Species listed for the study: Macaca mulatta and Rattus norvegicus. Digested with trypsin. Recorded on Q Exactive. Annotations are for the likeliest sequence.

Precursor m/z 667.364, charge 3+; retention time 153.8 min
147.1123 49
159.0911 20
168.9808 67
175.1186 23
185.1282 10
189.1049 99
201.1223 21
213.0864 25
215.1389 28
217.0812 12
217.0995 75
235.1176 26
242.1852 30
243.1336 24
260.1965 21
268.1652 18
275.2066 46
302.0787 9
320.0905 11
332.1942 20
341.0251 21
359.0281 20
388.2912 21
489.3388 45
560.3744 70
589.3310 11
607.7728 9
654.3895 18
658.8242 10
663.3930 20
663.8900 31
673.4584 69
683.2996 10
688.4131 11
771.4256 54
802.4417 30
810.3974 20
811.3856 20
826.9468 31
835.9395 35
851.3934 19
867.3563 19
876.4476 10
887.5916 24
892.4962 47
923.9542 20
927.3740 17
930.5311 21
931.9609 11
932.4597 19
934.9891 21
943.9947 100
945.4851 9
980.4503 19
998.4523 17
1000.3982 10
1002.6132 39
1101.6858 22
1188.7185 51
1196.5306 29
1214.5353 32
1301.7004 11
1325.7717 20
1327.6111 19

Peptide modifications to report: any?
Nope.

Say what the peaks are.
  147.1123 y1
  275.2066 y2
  388.2912 y3
  489.3388 y4
  560.3744 y5
  673.4584 y6
  887.5916 y8
  1002.6132 y9
  1101.6858 y10
  1188.7185 y11
  1325.7717 y12
  663.3930 y12++
  771.4256 y14++
  835.9395 y15++
  892.4962 y16++
  943.9947 y17++
  217.0995 b2
  998.4523 b9
  1214.5353 b11
  607.7728 b11++
  1327.6111 b12
  654.3895 y12-H2O++
  826.9468 y15-H2O++
  934.9891 y17-H2O++
  980.4503 b9-H2O
  1196.5306 b11-H2O
  189.1049 a2
  185.1282 int LA
  215.1389 int TL
  217.0812 int ES
  242.1852 int LK
  243.1336 int IE
  663.8900 y12++ isotope

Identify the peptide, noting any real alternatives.
ICIESEHSVDTLLATLKK
P(correct): 99%
Competing matches: none in contention

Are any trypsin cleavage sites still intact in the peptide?
Missed sites: 1, after K17.

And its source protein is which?
Copper transport protein ATOX1 (ATOX1, H9Z3B8, Macaca mulatta), residues 40 to 57 (not unique: other genes encoding it, 1).